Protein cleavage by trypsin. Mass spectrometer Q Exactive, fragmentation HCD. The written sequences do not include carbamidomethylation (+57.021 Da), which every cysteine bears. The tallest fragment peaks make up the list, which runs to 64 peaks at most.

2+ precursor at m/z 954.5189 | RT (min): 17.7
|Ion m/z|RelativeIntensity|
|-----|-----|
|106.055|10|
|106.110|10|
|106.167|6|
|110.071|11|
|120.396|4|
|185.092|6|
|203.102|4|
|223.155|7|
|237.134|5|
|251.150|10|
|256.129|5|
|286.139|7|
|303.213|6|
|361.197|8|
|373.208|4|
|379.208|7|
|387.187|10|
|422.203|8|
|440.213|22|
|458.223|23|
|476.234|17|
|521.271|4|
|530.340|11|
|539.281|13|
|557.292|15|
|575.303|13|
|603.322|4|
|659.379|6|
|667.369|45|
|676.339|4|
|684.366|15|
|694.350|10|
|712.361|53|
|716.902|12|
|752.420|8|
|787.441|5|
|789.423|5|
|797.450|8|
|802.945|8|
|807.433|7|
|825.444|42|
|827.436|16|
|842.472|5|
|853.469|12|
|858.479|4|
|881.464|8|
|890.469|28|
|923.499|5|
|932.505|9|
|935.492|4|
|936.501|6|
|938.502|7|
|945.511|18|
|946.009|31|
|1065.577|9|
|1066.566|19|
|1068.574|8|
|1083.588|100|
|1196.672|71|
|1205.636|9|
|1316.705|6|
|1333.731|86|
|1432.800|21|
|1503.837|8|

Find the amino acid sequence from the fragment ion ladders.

The 2+ precursor ion, m/z 954.5189, has neutral mass 1907.023 Da.

y ladder (C-terminus first), start = water + proton (19.018):
y2 303.213: +284.195 = a gap consistent with K + R
y4 530.340: +227.127 = a gap consistent with A + R, or L/I + N, or Q + V
y5 659.379: +129.039 = E
y6 787.441: +128.062 = Q
y7 858.479: +71.038 = A
y9 1083.588: +225.109 = a gap consistent with P + Q
y10 1196.672: +113.084 = L/I
y11 1333.731: +137.059 = H
y12 1432.800: +99.069 = V
y13 1503.837: +71.037 = A
Last y ion to MH+: 404.19 = unidentified residues

From a start of one proton (1.007), the b ions read from the N-terminal end:
b2 203.102: +202.095 = a gap consistent with A + M, or T + T
b? 476.234: +273.132 = a gap consistent with C(+57.02) + L/I
b? 575.303: +99.069 = V
b? 712.361: +137.058 = H
b? 825.444: +113.083 = L/I

Across the two ladders, b 203.102 to the complement of y 1503.837: 202.10 = a mass that would fit T + T

Combined: (202.095 Da)(202.10 Da)AVHL(225.109 Da)AQE(227.127 Da)(284.195 Da). These steps give only the mass of each gap. Mass does not tell L from I, so L stands for either.

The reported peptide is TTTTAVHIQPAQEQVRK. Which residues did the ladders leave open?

TT accounts for the 202.095 gap (calc. 202.095).
TT accounts for the 202.10 gap (calc. 202.095).
QP accounts for the 225.109 gap (calc. 225.111).
QV accounts for the 227.127 gap (calc. 227.127).
RK accounts for the 284.195 gap (calc. 284.196).
Peptide mass: 1907.022 Da (calculated).

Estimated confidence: confident
Ion assignments: y2 at 303.213 | y4 at 530.340 | y5 at 659.379 | y6 at 787.441 | y7 at 858.479 | y9 at 1083.588 | y10 at 1196.672 | y11 at 1333.731 | y11^2+ at 667.369 | y12 at 1432.800 | y12^2+ at 716.902 | y13 at 1503.837 | y13^2+ at 752.420 | y14^2+ at 802.945 | y15^2+ at 853.469 | b2 at 203.102 | b5 at 476.234 | b6 at 575.303 | b7 at 712.361 | b8 at 825.444 | b16^2+ at 881.464 | y8-17 at 938.502 | y9-18 at 1065.577 | y9-17 at 1066.566 | y11-17 at 1316.705 | b2-18 at 185.092 | b3-18 at 286.139 | b4-18 at 387.187 | b5-18 at 458.223 | b6-18 at 557.292 | b7-18 at 694.350 | b8-18 at 807.433 | b9-18 at 935.492 | a7 at 684.366 | a8 at 797.450 | precursor-18^2+ at 945.511 | precursor-17^2+ at 946.009 | HI-28 internal at 223.155 | VH internal at 237.134 | HI internal at 251.150 | TTAV internal at 373.208 | HIQ internal at 379.208 | imm H at 110.071